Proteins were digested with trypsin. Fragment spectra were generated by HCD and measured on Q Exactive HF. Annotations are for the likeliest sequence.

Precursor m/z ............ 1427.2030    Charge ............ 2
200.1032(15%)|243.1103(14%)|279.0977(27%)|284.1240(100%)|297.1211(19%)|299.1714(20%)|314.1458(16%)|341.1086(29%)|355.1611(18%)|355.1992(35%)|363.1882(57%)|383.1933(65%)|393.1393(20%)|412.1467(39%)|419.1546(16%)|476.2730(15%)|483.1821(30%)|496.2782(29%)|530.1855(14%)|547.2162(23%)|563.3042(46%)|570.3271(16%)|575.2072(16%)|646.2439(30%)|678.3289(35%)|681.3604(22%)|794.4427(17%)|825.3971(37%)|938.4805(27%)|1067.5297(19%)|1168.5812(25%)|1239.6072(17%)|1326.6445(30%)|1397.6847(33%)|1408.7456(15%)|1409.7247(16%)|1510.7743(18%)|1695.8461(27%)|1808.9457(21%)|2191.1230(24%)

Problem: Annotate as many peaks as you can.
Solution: 363.1882 (y3 +SEK), 476.2730 (y4 +I), 563.3042 (y5 +S), 678.3289 (y6 +D), 825.3971 (y7 +F), 938.4805 (y8 +L), 1067.5297 (y9 +E), 1168.5812 (y10 +T), 1239.6072 (y11 +A), 1326.6445 (y12 +S), 1397.6847 (y13 +A), 1510.7743 (y14 +L), 1695.8461 (y16 +GQ), 1808.9457 (y17 +L), 2191.1230 (y21), 279.0977 (b2 +YD), 393.1393 (b3 +N), 575.2072 (b6-NH3), 646.2439 (b7-NH3), 200.1032 (AGA internal), 243.1103 (NAG internal), 284.1240 (PAD internal), 299.1714 (LGQ internal), 314.1458 (NAGA internal), 355.1611 (APAD internal), 383.1933 (PADV internal), 496.2782 (PADVL internal)

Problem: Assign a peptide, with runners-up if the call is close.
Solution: YDNAGAAPADVLGQLASATELFDSISEK [99%]

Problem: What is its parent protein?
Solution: AAA+ ATPase domain-containing protein (CHLRE_02g107050v5, A0A2K3E2P7), residues 808 to 835.

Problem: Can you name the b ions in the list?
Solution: b2 and b3.

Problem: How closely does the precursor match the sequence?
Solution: The calculated m/z equals 1427.1931; accordingly, the error equals +7.0 ppm.

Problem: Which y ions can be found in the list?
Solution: y3, y4, y5, y6, y7, y8, y9, y10, y11, y12, y13, y14, y16, y17 and y21.